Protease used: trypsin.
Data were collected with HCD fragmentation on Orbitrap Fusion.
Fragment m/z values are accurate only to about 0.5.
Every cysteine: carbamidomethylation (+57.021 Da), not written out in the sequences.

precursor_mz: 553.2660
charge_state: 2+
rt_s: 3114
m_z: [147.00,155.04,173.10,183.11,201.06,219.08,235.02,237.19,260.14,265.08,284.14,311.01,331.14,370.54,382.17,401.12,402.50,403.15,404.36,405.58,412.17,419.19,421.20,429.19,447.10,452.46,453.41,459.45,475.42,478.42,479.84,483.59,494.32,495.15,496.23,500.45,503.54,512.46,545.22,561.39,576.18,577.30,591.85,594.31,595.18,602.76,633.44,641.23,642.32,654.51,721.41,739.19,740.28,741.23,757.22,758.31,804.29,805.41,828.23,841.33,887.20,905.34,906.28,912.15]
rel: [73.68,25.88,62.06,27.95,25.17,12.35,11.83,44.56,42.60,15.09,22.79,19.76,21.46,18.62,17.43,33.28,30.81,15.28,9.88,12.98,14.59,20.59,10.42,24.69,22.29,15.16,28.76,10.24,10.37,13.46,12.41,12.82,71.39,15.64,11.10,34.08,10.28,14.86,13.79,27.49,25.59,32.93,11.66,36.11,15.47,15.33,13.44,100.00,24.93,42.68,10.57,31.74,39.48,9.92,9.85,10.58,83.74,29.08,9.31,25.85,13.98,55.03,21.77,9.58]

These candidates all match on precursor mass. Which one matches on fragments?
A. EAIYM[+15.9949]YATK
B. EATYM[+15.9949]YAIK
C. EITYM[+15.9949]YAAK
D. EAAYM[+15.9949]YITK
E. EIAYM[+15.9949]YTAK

B fits best.

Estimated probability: 99%
Ion assignments: y5 at 641.23, y6 at 804.29, y1 at 147.00, y4 at 494.32, a2 at 173.10, y7 at 905.34, y2 at 260.14, y6++ at 402.50, y6 iso1 at 805.41, b2 at 201.06, y5 iso1 at 642.32, b3-H2O at 284.14, b4-H2O at 447.10, y7 iso1 at 906.28, y3 at 331.14, y4 iso1 at 495.15, b6-H2O at 757.22, b7-H2O at 828.23